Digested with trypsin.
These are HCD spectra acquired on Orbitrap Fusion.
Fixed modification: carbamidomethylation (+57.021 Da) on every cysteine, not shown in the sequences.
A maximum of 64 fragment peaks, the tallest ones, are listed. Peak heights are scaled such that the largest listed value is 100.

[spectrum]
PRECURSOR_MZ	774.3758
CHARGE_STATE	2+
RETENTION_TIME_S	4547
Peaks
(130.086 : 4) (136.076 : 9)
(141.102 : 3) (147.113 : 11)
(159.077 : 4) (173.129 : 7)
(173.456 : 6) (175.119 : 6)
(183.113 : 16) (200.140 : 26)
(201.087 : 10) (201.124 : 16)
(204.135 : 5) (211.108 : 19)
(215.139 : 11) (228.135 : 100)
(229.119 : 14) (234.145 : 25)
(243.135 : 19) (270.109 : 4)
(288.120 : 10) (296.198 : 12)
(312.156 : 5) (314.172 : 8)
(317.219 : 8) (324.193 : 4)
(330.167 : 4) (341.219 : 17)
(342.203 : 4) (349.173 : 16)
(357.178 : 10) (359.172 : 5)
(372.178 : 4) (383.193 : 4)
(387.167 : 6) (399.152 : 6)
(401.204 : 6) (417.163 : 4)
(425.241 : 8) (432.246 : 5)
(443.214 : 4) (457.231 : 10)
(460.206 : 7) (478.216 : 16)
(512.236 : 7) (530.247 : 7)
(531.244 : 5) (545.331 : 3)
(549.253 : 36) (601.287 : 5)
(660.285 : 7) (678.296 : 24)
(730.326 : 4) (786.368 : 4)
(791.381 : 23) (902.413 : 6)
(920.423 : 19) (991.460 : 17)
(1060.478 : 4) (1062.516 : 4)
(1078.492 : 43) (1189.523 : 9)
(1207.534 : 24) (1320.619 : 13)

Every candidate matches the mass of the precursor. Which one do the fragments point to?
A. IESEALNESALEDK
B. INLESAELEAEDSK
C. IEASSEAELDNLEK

Candidate B, INLESAELEAEDSK. Number of matched b and y ions: 5 for A, 14 for B and 4 for C.

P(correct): 99%
Annotation:
147.113,y1 +K
234.145,y2 +S
349.173,y3 +D
478.216,y4 +E
549.253,y5 +A
678.296,y6 +E
791.381,y7 +L
920.423,y8 +E
991.460,y9 +A
1078.492,y10 +S
1207.534,y11 +E
1320.619,y12 +L
228.135,b2 +IN
341.219,b3 +L
130.086,y1-NH3
460.206,y4-H2O
531.244,y5-H2O
660.285,y6-H2O
902.413,y8-H2O
1060.478,y10-H2O
1189.523,y11-H2O
211.108,b2-NH3
324.193,b3-NH3
200.140,a2
159.077,internal SA
201.087,internal AE
215.139,internal LE-CO
243.135,internal LE
270.109,internal ESA-H2O
288.120,internal ESA
312.156,internal LES-H2O
314.172,internal AEL
330.167,internal LES
357.178,internal NLE
372.178,internal ELE
401.204,internal LESA
417.163,internal ESAE
443.214,internal AELE